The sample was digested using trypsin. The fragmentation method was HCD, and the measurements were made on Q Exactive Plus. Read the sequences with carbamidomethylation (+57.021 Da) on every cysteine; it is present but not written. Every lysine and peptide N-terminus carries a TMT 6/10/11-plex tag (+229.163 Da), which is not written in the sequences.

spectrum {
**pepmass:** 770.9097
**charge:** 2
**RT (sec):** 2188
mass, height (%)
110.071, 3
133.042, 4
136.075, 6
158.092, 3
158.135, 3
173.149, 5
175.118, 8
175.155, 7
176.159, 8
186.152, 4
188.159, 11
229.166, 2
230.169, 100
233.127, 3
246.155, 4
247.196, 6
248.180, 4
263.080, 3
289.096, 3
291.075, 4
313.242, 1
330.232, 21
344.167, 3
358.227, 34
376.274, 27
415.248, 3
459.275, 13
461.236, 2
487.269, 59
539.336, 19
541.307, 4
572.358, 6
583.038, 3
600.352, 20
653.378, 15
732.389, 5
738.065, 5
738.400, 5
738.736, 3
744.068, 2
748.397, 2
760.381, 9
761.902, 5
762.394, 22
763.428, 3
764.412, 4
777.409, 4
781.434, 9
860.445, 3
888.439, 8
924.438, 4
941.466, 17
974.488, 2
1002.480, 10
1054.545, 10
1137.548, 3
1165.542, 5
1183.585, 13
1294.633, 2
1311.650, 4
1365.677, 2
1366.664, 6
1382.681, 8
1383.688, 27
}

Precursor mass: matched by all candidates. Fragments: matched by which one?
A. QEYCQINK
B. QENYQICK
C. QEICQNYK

Option C. The b and y ions that match come to 6 for A, 6 for B and 14 for C.

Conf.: near certain, 99%
Matched peaks:
  133.042 immonium C(cam)
  136.075 immonium Y
  230.169 cleaved tag
  289.096 CQ internal
  330.232 a1
  358.227 b1
  376.274 y1
  459.275 a2
  487.269 b2
  539.336 y2
  572.358 a3
  600.352 b3
  653.378 y3
  732.389 a4
  760.381 b4
  761.902 precursor-H2O++
  762.394 precursor-NH3++
  763.428 y4-H2O
  764.412 y4-NH3
  781.434 y4
  860.445 a5
  888.439 b5
  924.438 y5-NH3
  941.466 y5
  974.488 a6
  1002.480 b6
  1054.545 y6
  1137.548 a7
  1165.542 b7
  1183.585 y7